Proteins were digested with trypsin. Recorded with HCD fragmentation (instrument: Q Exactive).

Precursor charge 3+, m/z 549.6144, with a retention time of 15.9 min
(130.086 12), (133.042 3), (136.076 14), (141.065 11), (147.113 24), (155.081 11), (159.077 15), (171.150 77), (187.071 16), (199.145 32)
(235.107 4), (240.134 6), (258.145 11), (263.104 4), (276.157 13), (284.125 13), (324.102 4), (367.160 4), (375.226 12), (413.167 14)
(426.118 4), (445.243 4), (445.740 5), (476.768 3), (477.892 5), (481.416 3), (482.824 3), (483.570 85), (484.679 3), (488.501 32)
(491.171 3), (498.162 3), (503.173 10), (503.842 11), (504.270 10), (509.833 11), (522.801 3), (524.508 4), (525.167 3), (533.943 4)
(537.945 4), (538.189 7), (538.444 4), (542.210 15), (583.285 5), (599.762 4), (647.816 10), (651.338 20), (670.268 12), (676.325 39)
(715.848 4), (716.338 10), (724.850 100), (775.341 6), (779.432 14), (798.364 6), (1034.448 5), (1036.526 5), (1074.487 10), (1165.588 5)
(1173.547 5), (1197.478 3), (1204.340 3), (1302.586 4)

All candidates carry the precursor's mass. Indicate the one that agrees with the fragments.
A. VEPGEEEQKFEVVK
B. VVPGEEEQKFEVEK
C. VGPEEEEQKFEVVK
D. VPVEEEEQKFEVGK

Select B (VVPGEEEQKFEVEK). The b and y ions that match come to 4 for A, 13 for B, 4 for C and 2 for D.

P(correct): 99%
Ions assigned: {"y1-NH3": 130.09, "y1": 147.11, "internal PG": 155.08, "internal GE-CO": 159.08, "a2": 171.15, "internal GE": 187.07, "b2": 199.15, "y2-H2O": 258.15, "y2": 276.16, "internal PGE": 284.13, "y3": 375.23, "internal PGEE": 413.17, "y7-H2O 2+": 445.24, "y7-NH3 2+": 445.74, "y12 3+": 483.57, "y4": 504.27, "internal PGEEE": 542.21, "y9 2+": 583.29, "y10 2+": 647.82, "y5": 651.34, "internal PGEEEQ": 670.27, "y11 2+": 676.33, "y12-H2O 2+": 715.85, "y12-NH3 2+": 716.34, "y12 2+": 724.85, "y6": 779.43, "y8": 1036.53, "y9": 1165.59}